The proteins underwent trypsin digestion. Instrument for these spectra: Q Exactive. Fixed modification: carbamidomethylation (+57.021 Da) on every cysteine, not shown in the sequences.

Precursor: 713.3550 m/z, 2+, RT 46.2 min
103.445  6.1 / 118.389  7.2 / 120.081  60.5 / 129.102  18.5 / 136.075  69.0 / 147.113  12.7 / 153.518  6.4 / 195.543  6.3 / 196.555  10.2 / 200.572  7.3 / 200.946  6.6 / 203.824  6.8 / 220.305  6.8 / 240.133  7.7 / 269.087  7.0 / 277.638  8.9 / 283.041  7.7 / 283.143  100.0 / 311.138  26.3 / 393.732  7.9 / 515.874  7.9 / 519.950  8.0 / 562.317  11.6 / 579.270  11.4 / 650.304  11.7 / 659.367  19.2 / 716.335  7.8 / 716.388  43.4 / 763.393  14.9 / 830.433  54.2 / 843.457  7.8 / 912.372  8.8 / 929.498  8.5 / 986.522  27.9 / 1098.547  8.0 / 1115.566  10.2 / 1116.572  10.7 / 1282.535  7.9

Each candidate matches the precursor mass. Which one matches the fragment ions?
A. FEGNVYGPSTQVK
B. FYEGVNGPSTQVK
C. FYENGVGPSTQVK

B

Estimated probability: 0.99
Fragment assignments: 147.113 is y1 | 562.317 is y5 | 659.367 is y6 | 716.388 is y7 | 830.433 is y8 | 929.498 is y9 | 986.522 is y10 | 1115.566 is y11 | 311.138 is b2 | 129.102 is y1-H2O | 1098.547 is y11-NH3 | 283.143 is a2 | 120.081 is immonium F | 136.075 is immonium Y | 1116.572 is y11 13C